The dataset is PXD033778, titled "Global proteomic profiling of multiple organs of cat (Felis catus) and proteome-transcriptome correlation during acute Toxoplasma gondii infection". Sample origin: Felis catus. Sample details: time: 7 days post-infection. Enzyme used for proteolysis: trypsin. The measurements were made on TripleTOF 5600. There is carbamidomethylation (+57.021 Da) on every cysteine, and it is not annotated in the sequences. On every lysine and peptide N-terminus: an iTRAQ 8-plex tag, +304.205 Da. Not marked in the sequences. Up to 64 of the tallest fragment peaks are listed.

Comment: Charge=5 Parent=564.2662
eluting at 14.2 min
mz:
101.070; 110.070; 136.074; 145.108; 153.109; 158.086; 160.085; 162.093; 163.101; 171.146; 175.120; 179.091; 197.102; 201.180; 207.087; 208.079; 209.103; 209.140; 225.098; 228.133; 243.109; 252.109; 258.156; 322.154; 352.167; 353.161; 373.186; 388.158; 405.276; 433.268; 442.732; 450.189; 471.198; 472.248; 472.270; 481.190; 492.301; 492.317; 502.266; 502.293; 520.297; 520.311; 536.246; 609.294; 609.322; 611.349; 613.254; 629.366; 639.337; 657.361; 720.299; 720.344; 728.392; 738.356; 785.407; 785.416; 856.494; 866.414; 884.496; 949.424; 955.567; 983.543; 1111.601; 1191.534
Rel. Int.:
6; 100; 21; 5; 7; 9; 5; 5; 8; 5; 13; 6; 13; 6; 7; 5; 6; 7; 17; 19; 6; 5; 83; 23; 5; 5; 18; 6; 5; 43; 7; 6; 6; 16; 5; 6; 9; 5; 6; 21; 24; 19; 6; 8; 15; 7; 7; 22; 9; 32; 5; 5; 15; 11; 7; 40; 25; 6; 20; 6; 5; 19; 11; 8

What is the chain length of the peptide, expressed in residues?
21 residues.

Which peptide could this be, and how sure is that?
1. QSHAGVVQYSHNQM[+15.9949]QEHVDM[+15.9949]R (99%)

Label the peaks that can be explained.
175.120 is y1; 322.154 is y2; 536.246 is y4; 433.268 is b1; 520.297 is b2; 657.361 is b3; 728.392 is b4; 785.416 is b5; 884.496 is b6; 983.543 is b7; 1111.601 is b8; 258.156 is y2-64; 472.248 is y4-64; 720.299 is y11-17^2+; 502.293 is b2-18; 639.337 is b3-18; 405.276 is a1; 492.301 is a2; 629.366 is a3; 856.494 is a6; 197.102 is internal SH-28; 207.087 is internal SH-18; 209.103 is internal HA; 225.098 is internal SH; 228.133 is internal VQ; 243.109 is internal NQ; 252.109 is internal HN; 388.158 is internal YSH; 101.070 is Imm-Q; 110.070 is Imm-H; 136.074 is Imm-Y